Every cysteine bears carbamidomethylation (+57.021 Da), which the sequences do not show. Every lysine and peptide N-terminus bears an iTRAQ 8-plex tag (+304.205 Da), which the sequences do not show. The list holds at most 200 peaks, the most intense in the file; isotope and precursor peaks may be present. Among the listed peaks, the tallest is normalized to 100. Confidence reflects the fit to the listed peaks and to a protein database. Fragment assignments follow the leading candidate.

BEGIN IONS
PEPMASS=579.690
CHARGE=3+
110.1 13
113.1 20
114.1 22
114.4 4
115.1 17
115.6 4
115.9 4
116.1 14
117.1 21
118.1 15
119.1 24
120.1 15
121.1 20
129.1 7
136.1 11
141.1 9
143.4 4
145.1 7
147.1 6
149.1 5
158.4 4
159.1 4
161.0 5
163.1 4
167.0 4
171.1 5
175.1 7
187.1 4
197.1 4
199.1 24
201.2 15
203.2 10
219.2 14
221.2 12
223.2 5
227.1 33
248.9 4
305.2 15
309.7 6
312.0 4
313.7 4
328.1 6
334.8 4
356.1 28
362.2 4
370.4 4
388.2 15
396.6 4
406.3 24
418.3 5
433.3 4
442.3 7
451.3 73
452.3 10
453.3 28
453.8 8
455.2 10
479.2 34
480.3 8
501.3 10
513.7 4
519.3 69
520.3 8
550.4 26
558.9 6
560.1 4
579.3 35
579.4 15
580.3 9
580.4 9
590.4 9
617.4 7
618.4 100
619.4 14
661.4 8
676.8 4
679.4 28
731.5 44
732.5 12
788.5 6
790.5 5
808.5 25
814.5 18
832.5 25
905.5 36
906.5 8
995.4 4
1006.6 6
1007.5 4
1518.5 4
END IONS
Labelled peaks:
y2 618.4
y1 451.3
y3 731.5
b3 905.5
b3 2+ 453.3
y4 832.5
b2 808.5
y2 isotope 619.4
y3 isotope 732.5
y1 isotope 452.3
b3 isotope 906.5
b4 1006.6
y2 2+ 309.7
b4 isotope 1007.5
y1-H2O 433.3
Assignment: KAPTIS(+79.97)K (likely)
Neutral mass: 1736.048 Da

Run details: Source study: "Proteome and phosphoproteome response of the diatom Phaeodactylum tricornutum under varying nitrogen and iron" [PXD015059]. Origin (species): Phaeodactylum tricornutum. Sample details: material: cells; fraction: fraction 2. Note that the instrument was LTQ Orbitrap Velos. Fragment masses are of low resolution, good to about 0.5 m/z.